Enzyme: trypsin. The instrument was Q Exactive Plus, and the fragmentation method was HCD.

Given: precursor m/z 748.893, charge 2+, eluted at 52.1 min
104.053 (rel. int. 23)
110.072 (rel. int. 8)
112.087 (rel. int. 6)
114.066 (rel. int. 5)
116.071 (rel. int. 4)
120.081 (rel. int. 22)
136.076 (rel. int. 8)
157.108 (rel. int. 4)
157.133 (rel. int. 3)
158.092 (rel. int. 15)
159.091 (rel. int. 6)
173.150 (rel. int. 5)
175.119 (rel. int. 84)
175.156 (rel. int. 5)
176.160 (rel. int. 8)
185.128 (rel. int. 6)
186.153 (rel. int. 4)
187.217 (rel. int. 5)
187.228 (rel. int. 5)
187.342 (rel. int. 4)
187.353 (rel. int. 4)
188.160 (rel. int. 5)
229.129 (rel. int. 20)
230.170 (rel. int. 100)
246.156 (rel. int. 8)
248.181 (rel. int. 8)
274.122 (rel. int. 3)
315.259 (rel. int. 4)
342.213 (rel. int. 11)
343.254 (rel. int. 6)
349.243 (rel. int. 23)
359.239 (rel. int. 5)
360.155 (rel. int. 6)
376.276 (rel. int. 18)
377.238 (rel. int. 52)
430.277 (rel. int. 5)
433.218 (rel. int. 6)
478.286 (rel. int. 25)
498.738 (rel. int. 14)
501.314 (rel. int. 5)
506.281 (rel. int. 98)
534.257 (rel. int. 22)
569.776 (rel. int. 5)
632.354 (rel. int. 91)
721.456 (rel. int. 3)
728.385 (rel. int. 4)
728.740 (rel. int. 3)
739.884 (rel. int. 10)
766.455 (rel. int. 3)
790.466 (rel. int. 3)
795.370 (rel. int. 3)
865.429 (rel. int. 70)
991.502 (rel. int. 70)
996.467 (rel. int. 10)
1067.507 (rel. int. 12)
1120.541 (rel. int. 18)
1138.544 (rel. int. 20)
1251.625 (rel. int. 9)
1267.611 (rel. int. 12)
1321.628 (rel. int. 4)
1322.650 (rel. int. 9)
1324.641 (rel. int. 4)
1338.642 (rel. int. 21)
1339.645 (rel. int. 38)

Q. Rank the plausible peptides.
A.
- (tmt)-FEPFDMAALAR (almost certain)

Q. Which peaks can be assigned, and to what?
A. whole tag 230.170, b2 506.281, y6 632.354, y1 175.119, b5 865.429, y9 991.502, b1 377.238, a2 478.286, imm. M 104.053, a1 349.243, imm. F 120.081, b8 1138.544, y2-NH3 229.129, y10 1120.541, y1-NH3 158.092, b7 1067.507, y3-NH3 342.213, b6 996.467, p-H2O²⁺ 739.884, b9 1251.625, y2 246.156, imm. R-NH3 112.087, int(AL) 185.128, int(PFD) 360.155, y3 359.239, y4 430.277, y5 501.314, y1-H2O 157.108, int(AL-CO) 157.133, int(MAA) 274.122

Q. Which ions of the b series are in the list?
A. b1, b2, b5, b6, b7, b8 and b9.

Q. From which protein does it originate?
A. histidine kinase (DQK91_11660, A0A6P1ZGB9), residues 229 to 239; it is shared, with other genes numbering 1.